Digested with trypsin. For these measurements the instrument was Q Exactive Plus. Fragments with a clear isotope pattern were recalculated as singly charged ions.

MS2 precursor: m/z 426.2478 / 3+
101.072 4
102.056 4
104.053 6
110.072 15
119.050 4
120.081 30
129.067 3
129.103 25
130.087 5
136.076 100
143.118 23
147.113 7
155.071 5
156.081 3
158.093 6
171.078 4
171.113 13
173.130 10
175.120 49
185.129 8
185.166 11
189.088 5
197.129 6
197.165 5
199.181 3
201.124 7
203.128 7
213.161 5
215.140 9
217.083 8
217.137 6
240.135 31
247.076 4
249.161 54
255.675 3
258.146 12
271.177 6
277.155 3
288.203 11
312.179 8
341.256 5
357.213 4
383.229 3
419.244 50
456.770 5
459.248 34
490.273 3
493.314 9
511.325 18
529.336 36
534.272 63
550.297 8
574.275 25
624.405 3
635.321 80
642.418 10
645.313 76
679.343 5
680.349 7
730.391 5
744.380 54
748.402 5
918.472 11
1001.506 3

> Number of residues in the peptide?
The peptide is 11 residues long.

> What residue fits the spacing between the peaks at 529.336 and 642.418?
For a gap of 113.082, the match is leucine or isoleucine (L/I), with residue mass 113.084.

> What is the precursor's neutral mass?
Taking the proton mass 1.00728 off the m/z and then multiplying by 3 gives 1275.722 Da.

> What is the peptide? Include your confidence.
KLVSTLTDMIR
How sure: very high, 99%

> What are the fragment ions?
mz,ion
175.120,y(1)
288.203,y(2)
419.244,y(3)
534.272,y(4)
635.321,y(5)
748.402,y(6)
341.256,b(3)
529.336,b(5)
642.418,b(6)
158.093,y(1)-NH3
271.177,y(2)-NH3
730.391,y(6)-H2O
918.472,y(8)-H2O
511.325,b(5)-H2O
624.405,b(6)-H2O
104.053,imm. M